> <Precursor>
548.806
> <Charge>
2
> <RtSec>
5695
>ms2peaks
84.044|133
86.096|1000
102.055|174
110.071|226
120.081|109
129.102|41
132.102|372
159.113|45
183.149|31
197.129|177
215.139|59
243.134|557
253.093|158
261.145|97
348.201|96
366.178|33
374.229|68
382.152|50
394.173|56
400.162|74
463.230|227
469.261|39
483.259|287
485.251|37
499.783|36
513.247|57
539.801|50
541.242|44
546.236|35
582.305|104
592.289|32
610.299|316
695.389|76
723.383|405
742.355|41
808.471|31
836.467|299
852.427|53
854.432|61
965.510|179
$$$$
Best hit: PLHDFILEL
Chance of being right: 99%
Formula: C53H81N11O14
Calculated monoisotopic mass: 1095.5964 Da
Cleavages seen: 6 of 8
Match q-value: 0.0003
Protein match: 5'-3' exoribonuclease 2 (XRN2, Q9H0D6)
Protein positions: 691-699
Organism: Homo sapiens
Observed mass: 1095.597 Da
Stretches of unproven order: P1-H3
Fragment ions: E-H2O immonium (84.044) | L/I immonium (86.096) | E immonium (102.055) | H immonium (110.071) | F immonium (120.081) | y1 (132.102) | a2 (183.149) | y2-H2O (243.134) | internal-HD (253.093) | y2 (261.145) | b3 (348.201) | internal-LHD (366.178) | y3 (374.229) | internal-HDF (400.162) | b4 (463.230) | b8++ (483.259) | internal-LHDF (513.247) | parent-H2O++ (539.801) | a5 (582.305) | b5-H2O (592.289) | b5 (610.299) | a6 (695.389) | b6 (723.383) | a7 (808.471) | b7 (836.467) | b8 (965.510)

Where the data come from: The material is from Homo sapiens. Sample details: run type: fraction series; strain: SK-N-MC expressing HLA-A*02:01; material: cells; health: Ewing sarcoma; treatment: interferon gamma; dose: 100 IU/mL; time: 24 h; extract: HLA class I peptides (bb7.2 immunoprecipitation); fraction: 2. The samples were not digested with a protease. Spectra were acquired by HCD fragmentation; the instrument was Orbitrap Fusion.